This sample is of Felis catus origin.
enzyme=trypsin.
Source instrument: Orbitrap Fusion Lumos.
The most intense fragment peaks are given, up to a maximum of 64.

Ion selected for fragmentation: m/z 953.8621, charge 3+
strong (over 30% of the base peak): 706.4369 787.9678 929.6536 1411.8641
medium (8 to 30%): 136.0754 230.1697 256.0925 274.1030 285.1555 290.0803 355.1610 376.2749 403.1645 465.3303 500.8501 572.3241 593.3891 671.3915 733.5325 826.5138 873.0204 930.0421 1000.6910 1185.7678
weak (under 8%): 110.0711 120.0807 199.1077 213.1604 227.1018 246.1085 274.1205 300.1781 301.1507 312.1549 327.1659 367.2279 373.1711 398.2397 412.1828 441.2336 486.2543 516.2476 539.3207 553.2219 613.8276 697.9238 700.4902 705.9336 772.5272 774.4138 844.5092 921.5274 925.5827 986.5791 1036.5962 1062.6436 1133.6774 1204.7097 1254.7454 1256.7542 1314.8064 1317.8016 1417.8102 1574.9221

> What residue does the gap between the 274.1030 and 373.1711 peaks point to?
Between the peaks lies a gap of 99.0681, matching valine (V), for which the residue mass is 99.0684.

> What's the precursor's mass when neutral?
It is 2858.564 Da, since (m/z − 1.00728) × 3 gives that value.

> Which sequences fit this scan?
DGTVLC[Carbamidomethyl]ELINGLYPEGQAPVK[TMT6plex]K[TMT6plex]
Certainty: very strong, 99%

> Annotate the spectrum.
376.2749 → y1
733.5325 → y2
929.6536 → y4
465.3303 → y4++
1000.6910 → y5
500.8501 → y5++
1185.7678 → y7
593.3891 → y7++
1314.8064 → y8
1411.8641 → y9
706.4369 → y9++
1574.9221 → y10
787.9678 → y10++
844.5092 → y11++
873.0204 → y12++
930.0421 → y13++
986.5791 → y14++
274.1030 → b3
373.1711 → b4
486.2543 → b5
697.9238 → y9-NH3++
921.5274 → y13-NH3++
256.0925 → b3-H2O
355.1610 → b4-H2O
246.1085 → a3
199.1077 → int. PE-CO
213.1604 → int. VL
227.1018 → int. PE
274.1205 → int. LC[Carbamidomethyl]
285.1555 → int. ING
290.0803 → int. C[Carbamidomethyl]E
398.2397 → int. LING
403.1645 → int. LC[Carbamidomethyl]E
412.1828 → int. PEGQ
516.2476 → int. LC[Carbamidomethyl]EL
136.0754 → immonium Y
230.1697 → cleaved tag

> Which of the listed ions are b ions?
b3, b4 and b5.

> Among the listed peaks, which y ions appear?
y1, y2, y4, y5, y7, y8, y9, y10, y11, y12, y13 and y14.